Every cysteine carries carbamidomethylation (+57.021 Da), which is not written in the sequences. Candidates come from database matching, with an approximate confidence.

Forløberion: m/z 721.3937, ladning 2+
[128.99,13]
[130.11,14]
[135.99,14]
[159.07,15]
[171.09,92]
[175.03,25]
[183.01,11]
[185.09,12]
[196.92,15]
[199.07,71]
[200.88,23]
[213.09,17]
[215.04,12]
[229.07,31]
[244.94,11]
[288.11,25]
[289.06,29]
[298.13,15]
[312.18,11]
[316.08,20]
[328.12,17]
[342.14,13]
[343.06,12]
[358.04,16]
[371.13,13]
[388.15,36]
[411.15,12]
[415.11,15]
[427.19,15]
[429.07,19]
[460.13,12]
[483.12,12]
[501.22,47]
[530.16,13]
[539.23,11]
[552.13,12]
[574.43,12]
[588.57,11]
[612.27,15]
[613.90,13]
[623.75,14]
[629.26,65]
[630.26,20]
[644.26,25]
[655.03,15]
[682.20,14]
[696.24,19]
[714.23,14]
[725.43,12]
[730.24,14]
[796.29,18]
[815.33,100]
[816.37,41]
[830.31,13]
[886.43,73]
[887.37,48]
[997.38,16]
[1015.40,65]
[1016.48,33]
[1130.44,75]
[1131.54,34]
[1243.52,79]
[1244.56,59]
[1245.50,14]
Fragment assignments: [(159.07, "imm(W)"), (171.09, "a_2"), (175.03, "y_1"), (199.07, "b_2"), (289.06, "y_2"), (312.18, "b_3"), (371.13, "y_3-NH3"), (388.15, "y_3"), (427.19, "b_4"), (483.12, "y_4-H2O"), (501.22, "y_4"), (612.27, "y_5-NH3"), (629.26, "y_5"), (630.26, "y_5 M+1"), (815.33, "y_6"), (816.37, "y_6 M+1"), (886.43, "y_7"), (887.37, "y_7 M+1"), (997.38, "y_8-H2O"), (1015.40, "y_8"), (1016.48, "y_8 M+1"), (1130.44, "y_9"), (1131.54, "y_9 M+1"), (1243.52, "y_10"), (1244.56, "y_10 M+1")]
Peptide: VVLDEAWQIVNR
How sure: 99%
PTMs: none | Elemental formula: C65H104N18O19 | Precursor error: +0.2 ppm | Protein: Carboxyl-terminal-processing protease (Tery_2406, Q112F0) | Species: Trichodesmium erythraeum | Precursor neutral mass: 1440.773 Da

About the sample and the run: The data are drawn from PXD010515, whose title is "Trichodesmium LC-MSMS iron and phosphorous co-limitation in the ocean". This sample is of Trichodesmium erythraeum IMS101 origin. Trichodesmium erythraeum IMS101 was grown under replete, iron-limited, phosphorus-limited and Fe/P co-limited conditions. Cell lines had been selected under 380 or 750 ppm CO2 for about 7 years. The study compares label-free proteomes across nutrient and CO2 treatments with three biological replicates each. The sample: strain: IMS101. Protease: trypsin. The instrument used was Orbitrap Fusion. Fragment m/z values are accurate only to about 0.5.